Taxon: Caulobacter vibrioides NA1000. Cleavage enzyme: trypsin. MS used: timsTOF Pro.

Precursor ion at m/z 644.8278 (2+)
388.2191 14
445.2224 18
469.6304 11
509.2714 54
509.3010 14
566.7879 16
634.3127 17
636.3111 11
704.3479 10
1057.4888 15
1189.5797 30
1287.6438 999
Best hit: VGDPTGKDESRK
Certainty: 90%
Modified residues: none
Precursor error: -0.7 ppm
Bonds covered: 4 of 11
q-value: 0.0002
Source protein: Tyrosine--tRNA ligase (tyrS, B8GWL9)
Protein positions: 84-95
Organism: Caulobacter vibrioides
Neutral mass: 1287.641 Da
Order not shown by the fragments: P4-K7, D8-K12
Ion assignments: {"634.3127": "y5", "509.2714": "y9++", "566.7879": "y10++", "1189.5797": "y11", "636.3111": "precursor-NH3++"}